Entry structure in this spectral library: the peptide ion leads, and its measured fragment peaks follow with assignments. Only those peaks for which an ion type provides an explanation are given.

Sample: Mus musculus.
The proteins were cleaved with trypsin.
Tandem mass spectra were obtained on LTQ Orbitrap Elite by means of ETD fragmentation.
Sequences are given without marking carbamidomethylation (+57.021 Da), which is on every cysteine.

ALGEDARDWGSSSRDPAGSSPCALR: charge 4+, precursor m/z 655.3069
159.101(92) "z1"
259.177(35) "c3"
272.185(31) "z2"
343.223(40) "z3"
388.220(100) "c4"
679.325(45) "z13(2+)"
687.339(66) "z6"
722.844(34) "z14(2+)"
730.386(83) "c7"
753.361(48) "c14(2+)"
766.356(56) "z15(2+)"
774.370(38) "z7"
844.390(38) "z24(3+)"
845.408(39) "c8"
847.412(46) "y8"
894.927(28) "c17(2+)"
902.423(30) "z9"
923.427(41) "c18(2+)"
945.423(82) "z18(2+)"
966.944(45) "c19(2+)"
1058.987(42) "c21(2+)"
1088.515(50) "c10"
1116.511(70) "z21(2+)"
1174.534(28) "c23(2+)"
1175.537(59) "c11"
1231.072(99) "c24(2+)"
Confidence: secure

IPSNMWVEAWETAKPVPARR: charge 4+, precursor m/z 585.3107
159.101(44) "z1"
175.119(10) "y1"
228.171(11) "c2"
315.204(87) "c3"
429.247(100) "c4"
439.779(9) "z8(2+)"
490.302(7) "z9(2+)"
554.824(61) "z10(2+)"
560.288(12) "c5"
647.863(33) "z11(2+)"
683.381(14) "z12(2+)"
746.368(8) "c6"
747.904(39) "z13(2+)"
845.435(39) "c7"
956.000(65) "z16(2+)"
974.472(16) "c8"
1013.017(60) "c18(2+)"
1045.526(32) "c9"
1091.074(47) "c19(2+)"
1109.646(29) "z10+H"
1231.595(47) "c10"
1295.725(11) "z11+H"
1296.726(11) "z11+H iso1"
1366.760(9) "z12+H"
Confidence: secure

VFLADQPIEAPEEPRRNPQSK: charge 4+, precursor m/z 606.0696
218.126(40) "z2"
234.147(13) "y2"
346.186(14) "z3"
448.292(25) "c4"
548.297(15) "z9(2+)"
557.281(100) "z5"
563.324(19) "c5"
696.869(10) "z12(2+)"
713.384(12) "z6"
761.380(13) "z13(2+)"
769.403(25) "z20(3+)"
901.506(15) "c8"
930.482(13) "z16(2+)"
930.986(19) "z16(2+) iso1"
933.500(89) "c16(2+)"
988.002(26) "z17(2+)"
988.500(39) "z17(2+) iso1"
1030.569(15) "c9"
1039.038(15) "c18(2+)"
1103.076(32) "c19(2+)"
1146.594(45) "c20(2+)"
Confidence: secure

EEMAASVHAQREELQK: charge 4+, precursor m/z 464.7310
147.114(15) "y1"
259.154(42) "z2"
276.120(20) "c2"
372.238(63) "z3"
393.717(56) "z6(2+)"
407.161(47) "c3"
457.746(37) "z7(2+)"
478.199(28) "c4"
493.265(63) "z8(2+)"
501.280(100) "z4"
536.250(16) "c10(2+)"
549.235(48) "c5"
561.794(33) "z9(2+)"
630.325(72) "z5"
646.342(15) "y5"
654.846(48) "z11(2+)"
678.823(71) "c12(2+)"
690.365(31) "z12(2+)"
725.882(48) "z13(2+)"
735.339(25) "c7"
743.343(54) "c13(2+)"
786.425(25) "z6"
787.432(34) "z6+H"
799.887(37) "c14(2+)"
855.924(42) "z15(2+)"
863.916(60) "c15(2+)"
872.396(51) "c8"
943.432(28) "c9"
986.530(31) "z8+H"
1071.492(53) "c10"
1309.690(18) "z11+H"
1451.765(16) "z13+H"
Confidence: secure